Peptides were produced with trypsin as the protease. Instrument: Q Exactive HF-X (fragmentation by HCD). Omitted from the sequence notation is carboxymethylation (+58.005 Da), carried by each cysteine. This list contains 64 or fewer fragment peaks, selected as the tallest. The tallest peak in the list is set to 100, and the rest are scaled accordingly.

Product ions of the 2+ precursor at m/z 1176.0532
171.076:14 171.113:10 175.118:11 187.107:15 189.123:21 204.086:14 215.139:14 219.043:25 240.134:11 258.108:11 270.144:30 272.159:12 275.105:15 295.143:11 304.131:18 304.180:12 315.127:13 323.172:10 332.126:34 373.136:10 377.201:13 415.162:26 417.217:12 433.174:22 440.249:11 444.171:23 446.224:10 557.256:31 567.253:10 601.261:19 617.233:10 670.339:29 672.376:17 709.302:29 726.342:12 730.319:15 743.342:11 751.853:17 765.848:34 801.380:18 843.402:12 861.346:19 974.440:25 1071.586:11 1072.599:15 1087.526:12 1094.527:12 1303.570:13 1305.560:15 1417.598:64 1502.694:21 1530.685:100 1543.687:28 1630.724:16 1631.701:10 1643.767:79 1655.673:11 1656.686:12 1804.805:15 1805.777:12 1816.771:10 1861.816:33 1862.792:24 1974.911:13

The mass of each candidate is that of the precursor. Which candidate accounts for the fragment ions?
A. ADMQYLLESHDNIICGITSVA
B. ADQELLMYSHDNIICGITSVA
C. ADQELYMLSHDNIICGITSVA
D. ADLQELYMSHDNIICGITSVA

B (ADQELLMYSHDNIICGITSVA).

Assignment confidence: confident, 99%
Ions assigned: 1530.685 b13 | 1643.767 b14 | 1417.598 b12 | 332.126 int ICG | 765.848 b13^2 | 1861.816 b16 | 557.256 b5 | 709.302 b12^2 | 670.339 b6 | 219.043 int CG | 444.171 b4 | 433.174 int CGIT | 1502.694 a13 | 189.123 y2 | 801.380 b7 | 187.107 int SV | 1804.805 b15 | 275.105 int IC | 215.139 int IT | 1303.570 b11 | 377.201 y4 | 1974.911 b17 | 315.127 b3 | 272.159 int GIT | 258.108 int QE | 373.136 int DQE | 171.113 y2-H2O